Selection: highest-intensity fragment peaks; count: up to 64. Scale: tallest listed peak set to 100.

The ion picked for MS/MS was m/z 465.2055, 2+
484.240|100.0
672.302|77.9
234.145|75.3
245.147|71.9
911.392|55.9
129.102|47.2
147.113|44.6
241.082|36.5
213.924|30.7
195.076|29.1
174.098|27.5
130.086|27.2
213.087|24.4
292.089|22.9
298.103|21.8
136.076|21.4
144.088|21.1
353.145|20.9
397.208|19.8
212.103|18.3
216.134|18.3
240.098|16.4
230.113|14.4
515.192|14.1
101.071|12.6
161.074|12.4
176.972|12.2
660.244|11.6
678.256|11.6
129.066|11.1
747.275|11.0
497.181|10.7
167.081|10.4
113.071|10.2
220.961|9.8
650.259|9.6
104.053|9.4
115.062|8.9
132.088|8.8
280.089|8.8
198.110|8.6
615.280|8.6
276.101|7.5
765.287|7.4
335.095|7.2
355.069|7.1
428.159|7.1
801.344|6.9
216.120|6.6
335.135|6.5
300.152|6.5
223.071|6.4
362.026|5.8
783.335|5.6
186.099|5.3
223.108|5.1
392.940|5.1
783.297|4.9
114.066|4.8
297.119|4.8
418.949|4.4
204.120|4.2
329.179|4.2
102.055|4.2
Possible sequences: {"QEGMSYSK": 0.99}
PTMs: none
Formula: C38H60N10O15S
Theoretical neutral mass: 928.3960 Da
Intensity explained: 53%
Residues the ladder does not order: none
Annotated peaks: 101.071 is a1, 102.055 is imm E, 104.053 is imm M, 129.102 is y1-H2O, 130.086 is y1-NH3, 136.076 is imm Y, 147.113 is y1, 216.134 is y2-H2O, 230.113 is a2, 234.145 is y2, 240.098 is b2-H2O, 241.082 is b2-NH3, 276.101 is int(GMS), 297.119 is b3-H2O, 298.103 is b3-NH3, 397.208 is y3, 428.159 is b4-H2O, 484.240 is y4, 515.192 is b5-H2O, 615.280 is y5, 672.302 is y6, 678.256 is b6-H2O, 765.287 is b7-H2O, 783.297 is b7, 783.335 is y7-H2O, 801.344 is y7

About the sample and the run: The sample material stems from Synechocystis sp. PCC 6803. Experimental condition: strain: PCC 6803 wild type; material: cells; genotype: wild type carrying rhamnose-inducible FLAG-tagged protein plasmid; medium: CD medium, high-density cultivation; time: 24 h after rhamnose induction; extract: anti-FLAG co-immunoprecipitation eluate. The protein sample was treated with trypsin for digestion. Instrument of acquisition: Q Exactive HF. Processing: isotope clusters collapsed and converted to charge 1; other peaks left as measured.